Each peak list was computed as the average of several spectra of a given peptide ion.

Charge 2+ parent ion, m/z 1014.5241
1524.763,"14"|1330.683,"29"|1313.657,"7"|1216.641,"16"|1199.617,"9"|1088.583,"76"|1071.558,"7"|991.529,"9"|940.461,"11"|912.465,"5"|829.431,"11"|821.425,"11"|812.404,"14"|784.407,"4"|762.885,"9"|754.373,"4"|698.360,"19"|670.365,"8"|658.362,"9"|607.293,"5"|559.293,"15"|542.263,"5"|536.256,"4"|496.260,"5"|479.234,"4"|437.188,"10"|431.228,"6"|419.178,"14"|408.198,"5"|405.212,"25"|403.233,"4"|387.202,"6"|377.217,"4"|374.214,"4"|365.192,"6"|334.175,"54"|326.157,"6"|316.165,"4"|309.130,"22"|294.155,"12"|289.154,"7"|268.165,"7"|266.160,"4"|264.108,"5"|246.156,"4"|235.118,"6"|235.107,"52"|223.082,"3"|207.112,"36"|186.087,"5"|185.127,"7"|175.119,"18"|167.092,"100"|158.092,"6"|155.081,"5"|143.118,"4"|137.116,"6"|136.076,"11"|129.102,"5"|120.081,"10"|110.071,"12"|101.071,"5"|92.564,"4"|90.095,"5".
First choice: SFVAVH[Carbamidomethyl]NQPGLYVGQQAR, 0.99
Mods: carbamidomethylation on H6
Elemental formula: C90H138N28O26
Calculated monoisotopic mass: 2027.0337 Da
Protein: Outer membrane protein Slp (slp, P37194)
Position in protein: 37-54
Protein's organism: Escherichia coli
Residues the ladder does not order: S1-F2, G10-L11, G14-Q15
Fragment matches: 101.071 Q immonium, 110.071 H immonium, 120.081 F immonium, 136.076 Y immonium, 155.081 internal PG, 158.092 y1-NH3, 175.119 y1, 186.087 internal GQ, 207.112 a2, 235.107 b2, 246.156 y2, 266.160 internal VH[Carbamidomethyl]-CO, 268.165 internal PGL, 294.155 internal VH[Carbamidomethyl], 309.130 internal H[Carbamidomethyl]N, 316.165 b3-H2O, 334.175 b3, 365.192 internal AVH[Carbamidomethyl], 374.214 y3, 377.217 a4, 387.202 b4-H2O, 405.212 b4, 408.198 internal VH[Carbamidomethyl]N, 431.228 internal PGLY, 437.188 internal H[Carbamidomethyl]NQ, 479.234 internal AVH[Carbamidomethyl]N, 536.256 internal VH[Carbamidomethyl]NQ, 542.263 y5-NH3, 559.293 y5, 658.362 y6, 670.365 a6, 698.360 b6, 754.373 y13-NH3^2, 762.885 y13^2, 784.407 a7, 812.404 b7, 821.425 y7, 912.465 a8, 940.461 b8, 991.529 y9, 1071.558 y10-NH3, 1088.583 y10, 1199.617 y11-NH3, 1216.641 y11, 1313.657 y12-NH3, 1330.683 y12, 1524.763 y13

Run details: The sample under study is from Escherichia coli. The method of fragmentation was HCD.